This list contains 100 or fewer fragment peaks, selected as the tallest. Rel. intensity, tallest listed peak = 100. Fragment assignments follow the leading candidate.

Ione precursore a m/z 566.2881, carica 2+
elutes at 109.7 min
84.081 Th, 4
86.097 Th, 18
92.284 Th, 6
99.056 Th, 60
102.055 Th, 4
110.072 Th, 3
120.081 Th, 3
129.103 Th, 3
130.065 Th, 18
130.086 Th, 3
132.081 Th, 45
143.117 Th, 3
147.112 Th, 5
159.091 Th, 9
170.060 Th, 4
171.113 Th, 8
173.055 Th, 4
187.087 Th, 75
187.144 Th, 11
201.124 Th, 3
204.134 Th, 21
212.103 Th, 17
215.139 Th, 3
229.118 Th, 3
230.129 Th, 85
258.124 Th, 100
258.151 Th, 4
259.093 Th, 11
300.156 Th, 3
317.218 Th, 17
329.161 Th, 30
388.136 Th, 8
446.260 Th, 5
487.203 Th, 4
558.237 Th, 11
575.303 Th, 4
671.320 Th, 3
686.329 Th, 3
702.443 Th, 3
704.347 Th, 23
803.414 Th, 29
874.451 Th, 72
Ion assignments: y1+ +K at 147.112; y2+ +G at 204.134; y3+ +I at 317.218; y4+ +E at 446.260; y5+ +E at 575.303; y6+ +E at 704.347; y7+ +V at 803.414; y8+ +A at 874.451; b2+ +AW at 258.124; b3+ +A at 329.161; y1-H2O+ at 129.103; y1-NH3+ at 130.086; y6-H2O+ at 686.329; a2+ at 230.129; AV-CO internal at 143.117; AV internal at 171.113; VE-CO internal at 201.124; VE internal at 229.118; EE internal at 259.093; AVE internal at 300.156; EEE internal at 388.136; VEEE internal at 487.203; immonium K-NH3 at 84.081; immonium L/I at 86.097; immonium E at 102.055; immonium W at 159.091
Assignment: AWAVEEEIGK
How sure: almost certain, 99%
Lower-ranked matches: -
Chemical formula: C51H78N12O17
Matched intensity: 64%
Bonds covered: 8 of 9
Stretches of unproven order: A1-W2

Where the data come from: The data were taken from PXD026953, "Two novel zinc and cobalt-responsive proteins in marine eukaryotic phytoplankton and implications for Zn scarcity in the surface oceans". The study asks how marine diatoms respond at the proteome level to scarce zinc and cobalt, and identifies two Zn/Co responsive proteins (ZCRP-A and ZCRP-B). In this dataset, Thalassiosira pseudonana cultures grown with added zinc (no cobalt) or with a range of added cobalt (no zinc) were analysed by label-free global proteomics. Sample details: organism: Thalassiosira pseudonana; strain: CCMP1335; material: whole cells; treatment: zinc added (no cobalt); time: log phase; medium: EDTA-buffered trace metal seawater medium. Proteolysis was carried out with trypsin. Spectra were acquired on Q Exactive.